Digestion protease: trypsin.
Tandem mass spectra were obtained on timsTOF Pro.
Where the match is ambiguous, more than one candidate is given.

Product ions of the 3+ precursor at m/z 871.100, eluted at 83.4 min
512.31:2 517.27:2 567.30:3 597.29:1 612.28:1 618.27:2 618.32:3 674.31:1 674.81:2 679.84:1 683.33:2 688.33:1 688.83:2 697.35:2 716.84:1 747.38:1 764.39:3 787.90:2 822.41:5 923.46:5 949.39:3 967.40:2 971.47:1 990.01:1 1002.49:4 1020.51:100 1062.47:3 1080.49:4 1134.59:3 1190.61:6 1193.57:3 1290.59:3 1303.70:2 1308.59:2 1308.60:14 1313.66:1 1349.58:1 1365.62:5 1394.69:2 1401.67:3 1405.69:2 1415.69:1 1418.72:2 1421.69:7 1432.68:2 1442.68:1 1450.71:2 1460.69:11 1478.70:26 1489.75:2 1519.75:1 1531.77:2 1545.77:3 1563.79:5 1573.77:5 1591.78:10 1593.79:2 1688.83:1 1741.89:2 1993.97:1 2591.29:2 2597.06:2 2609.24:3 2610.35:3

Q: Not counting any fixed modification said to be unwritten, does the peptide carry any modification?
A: Affirmative: oxidation on M8.

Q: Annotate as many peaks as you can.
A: 517.27 -> y4; 618.32 -> y5; 822.41 -> y7; 923.46 -> y8; 1020.51 -> y9; 567.30 -> y10(2+); 1190.61 -> y11; 1303.70 -> y12; 1418.72 -> y13; 618.27 -> b6; 967.40 -> b9; 1080.49 -> b10; 1193.57 -> b11; 597.29 -> b11(2+); 1308.60 -> b12; 1421.69 -> b13; 1478.70 -> b14; 1591.78 -> b15; 1688.83 -> b16; 1993.97 -> b19; 747.38 -> y6-H2O; 1002.49 -> y9-H2O; 949.39 -> b9-H2O; 1062.47 -> b10-H2O; 1290.59 -> b12-H2O; 1460.69 -> b14-H2O; 1573.77 -> b15-H2O; 1450.71 -> a14; 1563.79 -> a15

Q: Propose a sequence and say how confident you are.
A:
1. SDKTDATM[+15.9949]TILDIGIPTGFTVENR (confidence 99%)

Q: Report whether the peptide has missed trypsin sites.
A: Yes; the enzyme missed 1, after K3.

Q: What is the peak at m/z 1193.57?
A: The signal at m/z 1193.57 corresponds to b11, namely the first 11 residues (SDKTDATMTIL), charge 1+.

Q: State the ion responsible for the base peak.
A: The peak at m/z 1020.51 is assigned to y9, which represents the last 9 residues (PTGFTVENR), charge 1+.